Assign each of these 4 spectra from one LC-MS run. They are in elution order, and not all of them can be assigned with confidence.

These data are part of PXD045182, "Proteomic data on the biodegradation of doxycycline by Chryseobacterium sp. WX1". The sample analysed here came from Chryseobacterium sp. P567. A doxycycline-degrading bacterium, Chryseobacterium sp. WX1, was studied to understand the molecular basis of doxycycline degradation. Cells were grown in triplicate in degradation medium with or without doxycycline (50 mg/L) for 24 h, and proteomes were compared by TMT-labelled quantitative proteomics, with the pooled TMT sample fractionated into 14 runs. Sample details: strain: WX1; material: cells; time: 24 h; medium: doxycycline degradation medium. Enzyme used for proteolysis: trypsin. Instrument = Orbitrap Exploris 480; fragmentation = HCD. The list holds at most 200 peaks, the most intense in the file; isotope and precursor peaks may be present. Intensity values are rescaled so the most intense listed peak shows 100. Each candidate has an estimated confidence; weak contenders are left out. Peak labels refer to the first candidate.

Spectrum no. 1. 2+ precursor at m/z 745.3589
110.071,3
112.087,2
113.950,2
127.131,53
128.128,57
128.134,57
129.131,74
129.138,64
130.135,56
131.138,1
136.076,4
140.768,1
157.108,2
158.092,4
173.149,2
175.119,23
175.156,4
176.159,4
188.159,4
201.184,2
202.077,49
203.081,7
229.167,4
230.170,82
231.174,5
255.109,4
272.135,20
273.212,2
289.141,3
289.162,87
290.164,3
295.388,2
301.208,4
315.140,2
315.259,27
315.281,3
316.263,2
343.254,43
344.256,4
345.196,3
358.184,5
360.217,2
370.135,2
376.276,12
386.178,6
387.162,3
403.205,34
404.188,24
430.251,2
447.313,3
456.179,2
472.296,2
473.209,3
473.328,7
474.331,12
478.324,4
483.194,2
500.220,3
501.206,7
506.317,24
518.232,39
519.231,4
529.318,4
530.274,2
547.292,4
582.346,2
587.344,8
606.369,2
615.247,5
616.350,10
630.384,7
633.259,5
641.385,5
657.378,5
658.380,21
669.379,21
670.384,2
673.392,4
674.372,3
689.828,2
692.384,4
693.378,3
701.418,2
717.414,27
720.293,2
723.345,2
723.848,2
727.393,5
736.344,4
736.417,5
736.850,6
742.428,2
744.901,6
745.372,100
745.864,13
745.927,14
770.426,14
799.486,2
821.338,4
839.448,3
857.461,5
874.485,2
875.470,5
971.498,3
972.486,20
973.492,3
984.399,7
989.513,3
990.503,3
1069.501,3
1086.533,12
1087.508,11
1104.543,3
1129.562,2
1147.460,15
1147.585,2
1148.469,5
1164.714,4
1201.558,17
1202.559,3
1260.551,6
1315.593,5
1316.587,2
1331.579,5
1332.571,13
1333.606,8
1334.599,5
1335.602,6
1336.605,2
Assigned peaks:
| m/z | ion |
|---|---|
| 112.087 | imm(R-NH3) |
| 127.131 | reporter ion |
| 128.128 | reporter ion |
| 128.134 | reporter ion |
| 129.131 | reporter ion |
| 129.138 | reporter ion |
| 130.135 | reporter ion |
| 131.138 | reporter ion |
| 136.076 | imm(Y) |
| 157.108 | y1-H2O |
| 158.092 | y1-NH3 |
| 175.119 | y1 |
| 230.170 | whole tag |
| 231.174 | whole tag isotope |
| 272.135 | y2-NH3 |
| 289.162 | y2 |
| 290.164 | y2 isotope |
| 315.259 | a1 |
| 316.263 | a1 isotope |
| 343.254 | b1 |
| 344.256 | b1 isotope |
| 386.178 | y3-H2O |
| 387.162 | y3-NH3 |
| 404.188 | y3 |
| 478.324 | a2 |
| 500.220 | y4-H2O |
| 501.206 | y4-NH3 |
| 506.317 | b2 |
| 518.232 | y4 |
| 519.231 | y4 isotope |
| 633.259 | y5 |
| 641.385 | a3 |
| 669.379 | b3 |
| 670.384 | b3 isotope |
| 720.293 | y6 |
| 736.850 | precursor-NH3 2+ |
| 742.428 | a4 |
| 770.426 | b4 |
| 821.338 | y7 |
| 839.448 | b5-H2O |
| 857.461 | b5 |
| 972.486 | b6 |
| 973.492 | b6 isotope |
| 984.399 | y8 |
| 1069.501 | b7-NH3 |
| 1086.533 | b7 |
| 1147.460 | y9 |
| 1148.469 | y9 isotope |
| 1201.558 | b8 |
| 1202.559 | b8 isotope |
| 1315.593 | b9 |
| 1316.587 | b9 isotope |
Possible identities:
1. [TMT6plex]-IYYTSN[Deamidated]NN[Deamidated]NR, 0.75
2. [TMT6plex]-IYYTSN[Deamidated]N[Deamidated]NNR, 0.20

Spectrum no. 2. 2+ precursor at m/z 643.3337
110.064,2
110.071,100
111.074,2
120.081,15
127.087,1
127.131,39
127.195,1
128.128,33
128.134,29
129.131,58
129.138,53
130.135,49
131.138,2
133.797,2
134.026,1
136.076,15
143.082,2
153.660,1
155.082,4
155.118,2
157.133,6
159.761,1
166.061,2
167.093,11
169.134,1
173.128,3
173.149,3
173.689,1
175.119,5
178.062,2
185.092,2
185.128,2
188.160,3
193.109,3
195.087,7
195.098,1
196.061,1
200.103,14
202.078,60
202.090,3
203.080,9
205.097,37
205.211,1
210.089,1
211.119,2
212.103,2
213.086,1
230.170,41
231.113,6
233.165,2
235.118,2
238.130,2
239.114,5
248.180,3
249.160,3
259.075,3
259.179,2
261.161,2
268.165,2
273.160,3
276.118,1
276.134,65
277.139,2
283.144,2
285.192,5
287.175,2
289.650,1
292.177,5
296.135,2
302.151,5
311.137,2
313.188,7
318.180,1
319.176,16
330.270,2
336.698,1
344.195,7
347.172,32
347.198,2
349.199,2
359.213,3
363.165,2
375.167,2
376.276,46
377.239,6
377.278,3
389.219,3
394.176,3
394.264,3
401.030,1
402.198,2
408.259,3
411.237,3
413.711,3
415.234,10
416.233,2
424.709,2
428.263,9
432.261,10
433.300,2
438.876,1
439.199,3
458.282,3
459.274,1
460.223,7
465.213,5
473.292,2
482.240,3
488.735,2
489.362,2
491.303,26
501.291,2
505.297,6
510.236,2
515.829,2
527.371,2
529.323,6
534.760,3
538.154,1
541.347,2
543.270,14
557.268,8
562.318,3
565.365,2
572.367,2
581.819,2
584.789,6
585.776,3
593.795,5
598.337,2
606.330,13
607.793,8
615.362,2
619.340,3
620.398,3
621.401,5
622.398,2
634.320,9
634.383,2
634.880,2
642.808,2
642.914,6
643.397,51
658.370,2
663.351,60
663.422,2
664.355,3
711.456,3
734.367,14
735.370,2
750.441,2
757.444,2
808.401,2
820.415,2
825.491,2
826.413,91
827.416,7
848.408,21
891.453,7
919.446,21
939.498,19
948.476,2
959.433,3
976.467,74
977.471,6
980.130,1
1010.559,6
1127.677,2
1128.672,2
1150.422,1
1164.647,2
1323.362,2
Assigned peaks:
| m/z | ion |
|---|---|
| 120.081 | imm(F) |
| 127.131 | reporter ion |
| 128.128 | reporter ion |
| 128.134 | reporter ion |
| 129.131 | reporter ion |
| 129.138 | reporter ion |
| 130.135 | reporter ion |
| 131.138 | reporter ion |
| 136.076 | imm(Y) |
| 200.103 | internal-GAA |
| 205.097 | b2 |
| 230.170 | whole tag |
| 276.134 | b3 |
| 277.139 | b3 isotope |
| 313.188 | internal-GAAI |
| 319.176 | a4 |
| 347.172 | b4 |
| 376.276 | y1 |
| 377.278 | y1 isotope |
| 413.711 | y5 2+ |
| 473.292 | y2-H2O |
| 491.303 | y2 |
| 606.330 | y3 |
| 663.351 | y4 |
| 664.355 | y4 isotope |
| 808.401 | y5-H2O |
| 826.413 | y5 |
| 827.416 | y5 isotope |
| 939.498 | y6 |
Possible identities:
1. FGAAIYGDDK[TMT6plex], 0.99
Monoisotopic mass: 1284.6553 Da

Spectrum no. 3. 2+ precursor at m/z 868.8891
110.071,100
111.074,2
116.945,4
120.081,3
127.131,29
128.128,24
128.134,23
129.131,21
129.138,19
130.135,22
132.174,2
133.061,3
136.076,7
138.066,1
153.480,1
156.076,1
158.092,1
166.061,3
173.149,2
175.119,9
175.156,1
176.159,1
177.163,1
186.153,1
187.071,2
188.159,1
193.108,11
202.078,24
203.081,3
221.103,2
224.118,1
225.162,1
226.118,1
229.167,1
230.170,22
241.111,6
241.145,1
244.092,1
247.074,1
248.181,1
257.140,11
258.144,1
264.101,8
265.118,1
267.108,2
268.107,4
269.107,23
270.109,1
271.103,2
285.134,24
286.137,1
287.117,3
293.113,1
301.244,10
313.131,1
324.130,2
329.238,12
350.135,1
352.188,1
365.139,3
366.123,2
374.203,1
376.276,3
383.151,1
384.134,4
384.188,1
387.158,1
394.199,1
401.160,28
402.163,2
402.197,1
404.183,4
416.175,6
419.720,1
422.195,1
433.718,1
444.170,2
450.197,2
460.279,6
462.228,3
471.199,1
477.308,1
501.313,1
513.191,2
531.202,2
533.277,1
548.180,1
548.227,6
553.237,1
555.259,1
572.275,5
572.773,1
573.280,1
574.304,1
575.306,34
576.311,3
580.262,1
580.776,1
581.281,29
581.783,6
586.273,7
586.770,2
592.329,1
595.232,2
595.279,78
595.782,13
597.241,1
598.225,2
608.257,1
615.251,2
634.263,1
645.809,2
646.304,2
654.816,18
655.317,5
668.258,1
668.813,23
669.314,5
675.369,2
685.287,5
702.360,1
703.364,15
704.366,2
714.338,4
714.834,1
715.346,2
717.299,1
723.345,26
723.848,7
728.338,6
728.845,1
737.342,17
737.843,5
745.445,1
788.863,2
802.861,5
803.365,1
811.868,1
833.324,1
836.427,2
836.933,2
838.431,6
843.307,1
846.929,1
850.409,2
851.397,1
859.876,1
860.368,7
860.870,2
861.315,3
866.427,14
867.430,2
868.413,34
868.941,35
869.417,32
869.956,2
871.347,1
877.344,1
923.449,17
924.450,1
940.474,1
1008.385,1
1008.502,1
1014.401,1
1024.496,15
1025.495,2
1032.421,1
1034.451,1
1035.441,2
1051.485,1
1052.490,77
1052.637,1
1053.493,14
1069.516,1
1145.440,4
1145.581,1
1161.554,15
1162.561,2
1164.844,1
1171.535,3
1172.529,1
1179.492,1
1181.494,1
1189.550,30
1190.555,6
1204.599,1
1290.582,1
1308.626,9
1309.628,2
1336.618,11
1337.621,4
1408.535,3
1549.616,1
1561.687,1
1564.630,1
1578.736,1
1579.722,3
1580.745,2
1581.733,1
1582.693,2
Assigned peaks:
| m/z | ion |
|---|---|
| 110.071 | imm(H) |
| 111.074 | imm(H) isotope |
| 120.081 | imm(F) |
| 127.131 | reporter ion |
| 128.128 | reporter ion |
| 128.134 | reporter ion |
| 129.131 | reporter ion |
| 129.138 | reporter ion |
| 130.135 | reporter ion |
| 133.061 | y1 |
| 136.076 | imm(Y) |
| 187.071 | internal-GE |
| 230.170 | whole tag |
| 241.111 | internal-HM-CO |
| 244.092 | internal-DQ |
| 247.074 | y2-NH3 |
| 257.140 | internal-HF-CO |
| 258.144 | internal-HF-CO isotope |
| 264.101 | y2 |
| 267.108 | internal-EH |
| 269.107 | internal-HM |
| 270.109 | internal-HM isotope |
| 285.134 | internal-HF |
| 286.137 | internal-HF isotope |
| 301.244 | a1 |
| 324.130 | internal-GEH |
| 329.238 | b1 |
| 350.135 | internal-YGE |
| 383.151 | y3-H2O |
| 384.134 | y3-NH3 |
| 401.160 | y3 |
| 402.163 | y3 isotope |
| 416.175 | internal-FHM |
| 422.195 | internal-HFH |
| 460.279 | b2 |
| 471.199 | internal-GEHF |
| 531.202 | y4-NH3 |
| 548.227 | y4 |
| 553.237 | internal-HFHM |
| 575.306 | b3 |
| 576.311 | b3 isotope |
| 586.273 | b8-H2O 2+ |
| 586.770 | b8-H2O 2+ isotope |
| 595.279 | b8 2+ |
| 595.782 | b8 2+ isotope |
| 668.258 | y5-NH3 |
| 668.813 | b9 2+ |
| 669.314 | b9 2+ isotope |
| 675.369 | a4 |
| 685.287 | y5 |
| 703.364 | b4 |
| 704.366 | b4 isotope |
| 728.338 | b10-H2O 2+ |
| 728.845 | b10-H2O 2+ isotope |
| 737.342 | b10 2+ |
| 737.843 | b10 2+ isotope |
| 802.861 | b11 2+ |
| 803.365 | b11 2+ isotope |
| 838.431 | a5 |
| 859.876 | precursor-H2O 2+ |
| 860.368 | precursor-NH3 2+ |
| 860.870 | precursor-NH3 2+ isotope |
| 866.427 | b5 |
| 867.430 | b5 isotope |
| 871.347 | y7 |
| 923.449 | b6 |
| 924.450 | b6 isotope |
| 1024.496 | a7 |
| 1025.495 | a7 isotope |
| 1052.490 | b7 |
| 1053.493 | b7 isotope |
| 1145.440 | y9-NH3 |
| 1161.554 | a8 |
| 1162.561 | a8 isotope |
| 1171.535 | b8-H2O |
| 1172.529 | b8-H2O isotope |
| 1189.550 | b8 |
| 1190.555 | b8 isotope |
| 1308.626 | a9 |
| 1309.628 | a9 isotope |
| 1336.618 | b9 |
| 1337.621 | b9 isotope |
| 1408.535 | y11 |
Possible identities:
1. [TMT6plex]-VMDQYGEHFHMN, 0.99
Monoisotopic mass: 1735.7650 Da

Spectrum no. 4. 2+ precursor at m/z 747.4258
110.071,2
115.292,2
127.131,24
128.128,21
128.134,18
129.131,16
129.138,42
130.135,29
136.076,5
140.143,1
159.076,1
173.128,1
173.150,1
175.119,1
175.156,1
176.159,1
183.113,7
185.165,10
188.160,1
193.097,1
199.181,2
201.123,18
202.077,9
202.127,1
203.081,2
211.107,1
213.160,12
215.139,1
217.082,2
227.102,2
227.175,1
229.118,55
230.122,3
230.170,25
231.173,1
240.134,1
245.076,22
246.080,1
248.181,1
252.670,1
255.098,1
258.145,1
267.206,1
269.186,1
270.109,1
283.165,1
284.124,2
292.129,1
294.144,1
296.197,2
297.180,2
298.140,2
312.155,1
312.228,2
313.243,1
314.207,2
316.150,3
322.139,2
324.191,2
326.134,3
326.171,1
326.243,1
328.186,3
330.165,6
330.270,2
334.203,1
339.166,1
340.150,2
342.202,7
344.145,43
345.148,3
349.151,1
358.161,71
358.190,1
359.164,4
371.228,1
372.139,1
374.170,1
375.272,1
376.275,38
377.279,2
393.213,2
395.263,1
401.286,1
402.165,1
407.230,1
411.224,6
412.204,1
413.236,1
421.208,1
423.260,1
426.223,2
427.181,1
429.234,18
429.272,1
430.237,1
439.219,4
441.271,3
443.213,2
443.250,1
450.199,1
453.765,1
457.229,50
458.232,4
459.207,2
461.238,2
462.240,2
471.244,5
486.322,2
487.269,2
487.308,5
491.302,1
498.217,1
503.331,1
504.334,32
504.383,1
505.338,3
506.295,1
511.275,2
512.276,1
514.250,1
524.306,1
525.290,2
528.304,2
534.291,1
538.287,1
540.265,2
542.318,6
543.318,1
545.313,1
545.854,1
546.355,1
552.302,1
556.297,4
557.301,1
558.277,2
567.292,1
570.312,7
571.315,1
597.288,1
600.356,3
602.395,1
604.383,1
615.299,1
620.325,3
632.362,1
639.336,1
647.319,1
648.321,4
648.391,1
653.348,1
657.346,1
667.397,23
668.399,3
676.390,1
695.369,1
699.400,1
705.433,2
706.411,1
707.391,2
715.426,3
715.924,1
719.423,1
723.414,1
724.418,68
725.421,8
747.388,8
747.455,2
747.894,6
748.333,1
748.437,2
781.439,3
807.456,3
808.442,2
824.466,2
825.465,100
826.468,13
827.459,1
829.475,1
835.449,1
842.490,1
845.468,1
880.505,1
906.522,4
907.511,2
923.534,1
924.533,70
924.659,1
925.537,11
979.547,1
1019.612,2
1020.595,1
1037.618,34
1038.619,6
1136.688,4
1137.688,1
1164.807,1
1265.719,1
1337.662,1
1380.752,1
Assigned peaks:
| m/z | ion |
|---|---|
| 127.131 | reporter ion |
| 128.128 | reporter ion |
| 128.134 | reporter ion |
| 129.131 | reporter ion |
| 129.138 | reporter ion |
| 130.135 | reporter ion |
| 136.076 | imm(Y) |
| 159.076 | internal-TG |
| 185.165 | internal-VI-CO |
| 201.123 | a2 |
| 202.127 | a2 isotope |
| 211.107 | b2-H2O |
| 213.160 | internal-VI |
| 217.082 | internal-DE-CO |
| 229.118 | b2 |
| 230.122 | b2 isotope |
| 230.170 | whole tag |
| 231.173 | whole tag isotope |
| 240.134 | internal-VTG-H2O |
| 245.076 | internal-DE |
| 246.080 | internal-DE isotope |
| 258.145 | internal-VTG |
| 292.129 | internal-YQ |
| 296.197 | internal-IVT-H2O |
| 312.228 | internal-VIV |
| 314.207 | internal-IVT |
| 322.139 | internal-TGY |
| 324.191 | internal-EVI-H2O |
| 326.134 | internal-DEV-H2O |
| 330.165 | a3 |
| 340.150 | b3-H2O |
| 342.202 | internal-EVI |
| 344.145 | internal-DEV |
| 345.148 | internal-DEV isotope |
| 349.151 | internal-GYQ |
| 358.161 | b3 |
| 359.164 | b3 isotope |
| 371.228 | internal-IVTG |
| 376.275 | y1 |
| 377.279 | y1 isotope |
| 413.236 | y5 2+ |
| 421.208 | internal-VTGY |
| 429.234 | a4 |
| 430.237 | a4 isotope |
| 439.219 | b4-H2O |
| 441.271 | internal-EVIV |
| 450.199 | internal-TGYQ |
| 453.765 | y6-H2O 2+ |
| 457.229 | b4 |
| 458.232 | b4 isotope |
| 486.322 | y2-H2O |
| 487.308 | y2-NH3 |
| 504.334 | y2 |
| 505.338 | y2 isotope |
| 542.318 | a5 |
| 543.318 | a5 isotope |
| 552.302 | b5-H2O |
| 570.312 | b5 |
| 571.315 | b5 isotope |
| 667.397 | y3 |
| 668.399 | y3 isotope |
| 706.411 | y4-H2O |
| 707.391 | y4-NH3 |
| 724.418 | y4 |
| 725.421 | y4 isotope |
| 807.456 | y5-H2O |
| 808.442 | y5-NH3 |
| 825.465 | y5 |
| 826.468 | y5 isotope |
| 906.522 | y6-H2O |
| 907.511 | y6-NH3 |
| 924.533 | y6 |
| 925.537 | y6 isotope |
| 1019.612 | y7-H2O |
| 1020.595 | y7-NH3 |
| 1037.618 | y7 |
| 1038.619 | y7 isotope |
| 1136.688 | y8 |
| 1137.688 | y8 isotope |
| 1265.719 | y9 |
| 1380.752 | y10 |
Possible identities:
1. IDEVIVTGYQK[TMT6plex], 0.99
Monoisotopic mass: 1492.8340 Da